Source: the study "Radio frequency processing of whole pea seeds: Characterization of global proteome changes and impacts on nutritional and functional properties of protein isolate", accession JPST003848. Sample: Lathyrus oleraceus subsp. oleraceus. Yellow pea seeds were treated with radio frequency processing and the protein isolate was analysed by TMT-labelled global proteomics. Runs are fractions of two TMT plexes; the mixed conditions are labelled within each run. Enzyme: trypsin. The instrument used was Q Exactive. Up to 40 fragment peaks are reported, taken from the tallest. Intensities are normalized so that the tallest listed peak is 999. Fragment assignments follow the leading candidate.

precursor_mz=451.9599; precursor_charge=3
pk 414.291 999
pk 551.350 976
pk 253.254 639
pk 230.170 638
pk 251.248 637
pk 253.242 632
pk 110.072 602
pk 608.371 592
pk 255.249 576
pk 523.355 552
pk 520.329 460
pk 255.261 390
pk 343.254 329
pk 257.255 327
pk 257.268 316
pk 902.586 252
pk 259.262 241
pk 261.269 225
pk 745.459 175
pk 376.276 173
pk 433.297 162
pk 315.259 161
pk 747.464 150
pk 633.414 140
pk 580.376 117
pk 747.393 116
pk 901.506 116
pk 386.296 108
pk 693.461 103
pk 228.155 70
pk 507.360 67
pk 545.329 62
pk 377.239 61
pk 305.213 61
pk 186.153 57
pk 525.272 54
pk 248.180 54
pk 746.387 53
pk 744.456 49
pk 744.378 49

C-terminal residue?
K (lysine).

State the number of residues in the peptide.
Residues: 9.

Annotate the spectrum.
y1 +K(tmt) = 376.276 | y2 +G = 433.297 | y3 +S = 520.329 | y4 +L = 633.414 | b1 +(tmt)-L = 343.254 | b2 +A = 414.291 | b3 +H = 551.350 | b4 +G = 608.371 | a1 = 315.259 | a2 = 386.296 | a3 = 523.355 | a4 = 580.376 | immonium H = 110.072 | whole tag = 230.170

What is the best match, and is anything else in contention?
* (tmt)-LAHGLLSGK(tmt) | 99%

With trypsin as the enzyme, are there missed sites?
No missed sites.